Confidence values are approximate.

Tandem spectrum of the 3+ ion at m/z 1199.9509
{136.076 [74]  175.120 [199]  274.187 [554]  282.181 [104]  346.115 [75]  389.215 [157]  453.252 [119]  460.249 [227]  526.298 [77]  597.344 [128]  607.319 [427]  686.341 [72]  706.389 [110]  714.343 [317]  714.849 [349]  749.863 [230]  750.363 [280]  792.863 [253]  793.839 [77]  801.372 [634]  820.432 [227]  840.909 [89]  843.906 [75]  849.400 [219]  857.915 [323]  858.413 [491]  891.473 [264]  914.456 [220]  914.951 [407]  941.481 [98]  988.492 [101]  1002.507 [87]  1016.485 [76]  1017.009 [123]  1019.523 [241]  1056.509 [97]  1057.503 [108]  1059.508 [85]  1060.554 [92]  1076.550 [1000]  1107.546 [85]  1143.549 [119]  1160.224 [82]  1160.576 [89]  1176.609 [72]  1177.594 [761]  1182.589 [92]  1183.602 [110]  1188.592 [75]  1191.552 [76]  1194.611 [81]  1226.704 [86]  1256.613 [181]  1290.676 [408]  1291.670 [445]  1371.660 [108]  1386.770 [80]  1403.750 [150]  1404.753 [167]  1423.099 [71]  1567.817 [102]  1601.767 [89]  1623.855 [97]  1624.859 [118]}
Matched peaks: {"immonium Y": 136.076, "y1+": 175.120, "y2+": 274.187, "b3+": 282.181, "y3+": 389.215, "y4+": 460.249, "b5+": 526.298, "b6+": 597.344, "y5+": 607.319, "y6+": 706.389, "y7+": 820.432, "y8+": 891.473, "b9+": 941.481, "y9-NH3+": 1002.507, "y9+": 1019.523, "b10+": 1056.509, "b10+ M+1": 1057.503, "y10-NH3+": 1059.508, "y10+": 1076.550, "b11+": 1143.549, "y11-NH3+": 1160.576, "y11+": 1177.594, "b12+": 1256.613, "y12+": 1290.676, "y12+ M+1": 1291.670, "y13+": 1403.750, "y13+ M+1": 1404.753, "y30-NH3++": 1601.767, "y15+": 1623.855, "y15+ M+1": 1624.859}
Hits: {"APLPFATENDSLNGACLLFGYLLTGQANVFADVR": "90%"}
Modified residues: none; Precursor mass error: +9.3 ppm; Explained intensity: 55%; Backbone bonds with an ion: 21 of 33; Protein match: L-fucose isomerase (fucI, B2UN39); Location: 329-362

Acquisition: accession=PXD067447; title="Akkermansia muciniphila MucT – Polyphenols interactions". The material is from Akkermansia muciniphila ATCC BAA-835. Recorded for this sample: strain: MucT (ATCC BAA-835); material: cells; medium: basal medium; treatment: vehicle control; time: 12 h. The protease here was trypsin. The fragmentation method was HCD, and the measurements were made on Orbitrap Exploris 480.